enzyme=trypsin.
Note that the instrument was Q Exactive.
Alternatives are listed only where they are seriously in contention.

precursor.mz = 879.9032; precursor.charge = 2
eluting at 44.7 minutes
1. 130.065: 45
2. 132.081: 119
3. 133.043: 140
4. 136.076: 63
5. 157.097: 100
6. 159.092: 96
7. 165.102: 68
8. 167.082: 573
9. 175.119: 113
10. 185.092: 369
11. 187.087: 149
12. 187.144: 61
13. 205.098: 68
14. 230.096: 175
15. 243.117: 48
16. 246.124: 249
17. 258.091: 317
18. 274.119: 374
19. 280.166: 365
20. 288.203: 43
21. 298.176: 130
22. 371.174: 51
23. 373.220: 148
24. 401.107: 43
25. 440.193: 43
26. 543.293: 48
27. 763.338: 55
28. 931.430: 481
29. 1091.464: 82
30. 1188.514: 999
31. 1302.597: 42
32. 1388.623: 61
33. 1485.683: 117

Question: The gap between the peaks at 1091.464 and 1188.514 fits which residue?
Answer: The gap equals 97.050 and corresponds to proline (P), which has a residue mass of 97.053.

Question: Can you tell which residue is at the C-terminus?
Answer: Arginine (R).

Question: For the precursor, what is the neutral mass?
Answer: 1757.792 Da, where the mass equals 2 times (m/z − 1.00728).

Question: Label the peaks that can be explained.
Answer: 175.119: y1, 373.220: y3, 763.338: y6, 931.430: y8, 1091.464: y9, 1188.514: y10, 1388.623: y12, 1485.683: y13, 274.119: b2, 371.174: b3, 440.193: b4-H2O, 246.124: a2, 157.097: internal-PS-CO, 167.082: internal-PS-H2O, 185.092: internal-PS, 230.096: internal-PC[Carbamidomethyl]-CO, 258.091: internal-PC[Carbamidomethyl], 280.166: internal-PSL-H2O, 298.176: internal-PSL, 133.043: C(cam) immonium, 159.092: W immonium

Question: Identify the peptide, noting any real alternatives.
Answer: SWPSLPC[Carbamidomethyl]PATC[Carbamidomethyl]EPTR
Confidence: confident, 99%

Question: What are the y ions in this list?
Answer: y1, y3, y6, y8, y9, y10, y12 and y13.